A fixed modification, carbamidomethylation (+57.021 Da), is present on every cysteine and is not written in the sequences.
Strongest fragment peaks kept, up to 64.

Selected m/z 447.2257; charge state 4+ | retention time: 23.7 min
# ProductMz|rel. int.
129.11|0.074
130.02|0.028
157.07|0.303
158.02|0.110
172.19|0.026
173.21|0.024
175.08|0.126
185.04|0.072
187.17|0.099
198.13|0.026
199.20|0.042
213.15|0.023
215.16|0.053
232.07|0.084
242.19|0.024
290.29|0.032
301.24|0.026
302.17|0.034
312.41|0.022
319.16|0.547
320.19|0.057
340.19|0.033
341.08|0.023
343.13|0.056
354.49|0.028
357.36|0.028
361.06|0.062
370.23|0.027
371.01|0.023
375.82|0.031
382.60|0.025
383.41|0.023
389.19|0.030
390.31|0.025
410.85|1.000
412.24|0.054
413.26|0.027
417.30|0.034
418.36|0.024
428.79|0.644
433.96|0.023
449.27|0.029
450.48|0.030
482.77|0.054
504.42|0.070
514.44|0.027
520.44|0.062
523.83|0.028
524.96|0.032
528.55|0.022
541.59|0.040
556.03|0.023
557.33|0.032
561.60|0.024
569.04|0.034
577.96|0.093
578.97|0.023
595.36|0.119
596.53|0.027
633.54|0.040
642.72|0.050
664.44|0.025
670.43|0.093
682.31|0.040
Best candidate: AIKVEQATKPSFESGR and a calcium ion in place of two protons (+37.947 Da), position not fixed by the fragments
Chance of being right: 0.90
Competing matches: n/a
Observed mass: 1784.874 Da
Fragment matches: 175.08 y1 | 232.07 y2 | 319.16 y3 | 682.31 y6 | 185.04 b2 | 412.24 b4 | 157.07 a2 or y1-H2O | 595.36 y5 or y11-H2O++

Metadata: The sample was taken from Ovis aries. Sample conditions: strain: Ile-de-France; material: granulosa cells from preovulatory follicles; fraction: gel band 3. The peptides come from proteins digested with trypsin. The peptides were measured on LTQ Orbitrap Velos. The fragment scans are low resolution (about ±0.5 m/z).